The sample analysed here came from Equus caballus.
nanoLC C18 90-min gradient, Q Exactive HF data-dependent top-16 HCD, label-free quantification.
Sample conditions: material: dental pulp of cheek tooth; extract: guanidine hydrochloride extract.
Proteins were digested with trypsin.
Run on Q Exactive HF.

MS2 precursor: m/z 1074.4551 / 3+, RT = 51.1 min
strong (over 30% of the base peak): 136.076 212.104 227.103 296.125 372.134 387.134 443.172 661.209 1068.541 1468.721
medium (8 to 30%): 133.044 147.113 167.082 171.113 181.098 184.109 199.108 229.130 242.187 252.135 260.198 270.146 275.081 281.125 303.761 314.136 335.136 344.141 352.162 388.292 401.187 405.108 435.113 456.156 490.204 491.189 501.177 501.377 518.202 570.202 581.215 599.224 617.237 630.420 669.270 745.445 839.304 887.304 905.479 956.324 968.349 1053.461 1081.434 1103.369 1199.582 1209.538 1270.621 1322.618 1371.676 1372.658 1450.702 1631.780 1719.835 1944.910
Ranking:
1) SSPNC[Carbamidomethyl]APEC[Carbamidomethyl]NC[Carbamidomethyl]PESYPTAMYC[Carbamidomethyl]DELKLK (prob. 0.99)
PTMs: carbamidomethylation on C5, carbamidomethylation on C9, carbamidomethylation on C11 and carbamidomethylation on C21
Formula: C133H205N35O48S5
Monoisotopic mass: 3220.3280 Da
Precursor error: +4.8 ppm
Share of listed intensity explained: 60%
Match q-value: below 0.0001
Measured neutral mass: 3220.343 Da
Peak annotations: y1 = 147.113, y2 = 260.198, y3 = 388.292, y4 = 501.377, y5 = 630.420, y6 = 745.445, y7 = 905.479, y8 = 1068.541, y9 = 1199.582, y10 = 1270.621, y11 = 1371.676, y12 = 1468.721, y13 = 1631.780, y16 = 1944.910, b6 = 617.237, y2-H2O = 242.187, y12-H2O = 1450.702, b6-H2O = 599.224, internal PTA-H2O = 252.135, internal PTA = 270.146, internal PES-H2O = 296.125, internal PES = 314.136, internal PNC[Carbamidomethyl] = 372.134, internal PEC[Carbamidomethyl] = 387.134, internal PTAM = 401.187, internal C[Carbamidomethyl]DE = 405.108, internal C[Carbamidomethyl]NC[Carbamidomethyl] = 435.113, internal PNC[Carbamidomethyl]A = 443.172, internal PEC[Carbamidomethyl]N = 501.177, internal PEC[Carbamidomethyl]NC[Carbamidomethyl] = 661.209, internal PNC[Carbamidomethyl]APE = 669.270, C(cam) immonium = 133.044, Y immonium = 136.076